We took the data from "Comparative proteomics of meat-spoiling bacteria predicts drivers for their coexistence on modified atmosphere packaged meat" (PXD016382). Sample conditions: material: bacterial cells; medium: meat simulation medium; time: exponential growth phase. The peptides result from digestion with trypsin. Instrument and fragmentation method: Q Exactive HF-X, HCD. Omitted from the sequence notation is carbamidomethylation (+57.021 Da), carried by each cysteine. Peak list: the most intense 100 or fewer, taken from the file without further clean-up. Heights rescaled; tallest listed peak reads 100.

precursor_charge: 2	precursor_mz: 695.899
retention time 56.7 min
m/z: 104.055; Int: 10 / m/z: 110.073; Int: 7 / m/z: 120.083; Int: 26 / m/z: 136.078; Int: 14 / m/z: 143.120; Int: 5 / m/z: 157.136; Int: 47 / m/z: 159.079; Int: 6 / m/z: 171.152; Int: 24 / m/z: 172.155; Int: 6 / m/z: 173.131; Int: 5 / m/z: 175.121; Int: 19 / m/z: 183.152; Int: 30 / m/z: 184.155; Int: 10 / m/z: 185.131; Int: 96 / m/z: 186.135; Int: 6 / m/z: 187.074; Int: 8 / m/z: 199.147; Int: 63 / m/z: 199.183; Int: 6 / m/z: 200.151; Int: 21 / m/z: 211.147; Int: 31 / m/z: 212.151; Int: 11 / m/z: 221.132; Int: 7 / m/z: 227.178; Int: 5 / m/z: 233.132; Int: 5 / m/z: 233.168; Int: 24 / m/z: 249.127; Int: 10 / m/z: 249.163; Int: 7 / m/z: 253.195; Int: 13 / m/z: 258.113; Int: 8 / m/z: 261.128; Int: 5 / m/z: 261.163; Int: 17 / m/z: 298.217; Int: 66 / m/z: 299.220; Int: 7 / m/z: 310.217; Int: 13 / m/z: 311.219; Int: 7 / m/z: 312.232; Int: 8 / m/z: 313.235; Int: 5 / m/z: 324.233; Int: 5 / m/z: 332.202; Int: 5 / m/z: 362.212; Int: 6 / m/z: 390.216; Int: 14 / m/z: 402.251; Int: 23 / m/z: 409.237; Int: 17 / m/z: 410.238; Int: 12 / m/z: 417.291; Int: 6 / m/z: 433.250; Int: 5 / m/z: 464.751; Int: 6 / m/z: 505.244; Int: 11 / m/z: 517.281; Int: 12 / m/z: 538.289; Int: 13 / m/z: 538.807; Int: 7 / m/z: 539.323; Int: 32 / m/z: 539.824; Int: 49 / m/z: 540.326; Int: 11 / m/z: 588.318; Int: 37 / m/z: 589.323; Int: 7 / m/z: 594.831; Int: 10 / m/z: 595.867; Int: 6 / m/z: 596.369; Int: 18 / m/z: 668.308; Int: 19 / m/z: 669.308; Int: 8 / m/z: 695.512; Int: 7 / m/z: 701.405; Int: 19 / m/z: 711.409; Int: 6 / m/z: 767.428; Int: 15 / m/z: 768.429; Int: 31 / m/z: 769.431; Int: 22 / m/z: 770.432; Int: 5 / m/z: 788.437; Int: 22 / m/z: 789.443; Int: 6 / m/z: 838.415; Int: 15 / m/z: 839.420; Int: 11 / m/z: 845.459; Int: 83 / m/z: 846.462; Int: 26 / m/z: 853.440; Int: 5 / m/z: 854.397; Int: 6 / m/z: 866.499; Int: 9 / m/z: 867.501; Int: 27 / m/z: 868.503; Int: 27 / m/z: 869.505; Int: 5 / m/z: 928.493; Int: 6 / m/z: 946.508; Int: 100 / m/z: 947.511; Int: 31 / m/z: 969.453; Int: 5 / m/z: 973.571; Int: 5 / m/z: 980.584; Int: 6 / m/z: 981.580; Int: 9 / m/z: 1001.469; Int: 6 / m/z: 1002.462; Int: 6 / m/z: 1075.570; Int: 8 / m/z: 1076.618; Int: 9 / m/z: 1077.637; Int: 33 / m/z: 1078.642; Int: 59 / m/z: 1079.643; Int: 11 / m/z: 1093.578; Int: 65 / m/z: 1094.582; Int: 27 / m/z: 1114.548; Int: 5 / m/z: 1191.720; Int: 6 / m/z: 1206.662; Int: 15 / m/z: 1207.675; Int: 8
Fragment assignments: F immonium (120.083), a2 (157.136), internal-TG (159.079), y1 (175.121), b2 (185.131), b2+i (186.135), internal-AD (187.074), internal-LL-CO (199.183), internal-FT-CO (221.132), internal-LL (227.178), internal-LF-CO (233.168), internal-FT (249.127), internal-LF (261.163), b3 (298.217), b3+i (299.220), internal-LFT (362.212), y3 (402.251), y9-H2O^2 (464.751), y4 (517.281), y10-H2O^2 (538.289), y5 (588.318), y5+i (589.323), y11-H2O^2 (594.831), y6 (701.405), y7 (788.437), y7+i (789.443), y8 (845.459), y8+i (846.462), y9-H2O (928.493), y9 (946.508), y9+i (947.511), y10-H2O (1075.570), y10 (1093.578), y10+i (1094.582), y11 (1206.662), y11+i (1207.675)
What it could be:
- ALLFTGSIADNLR - firm, 99%
Modified residues: none
Elemental formula: C62H103N17O19
Calculated monoisotopic mass: 1389.7616 Da
Matched intensity: 50%
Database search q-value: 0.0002
Measured neutral mass: 1389.783 Da
Stretches of unproven order: A1-L2, N11-L12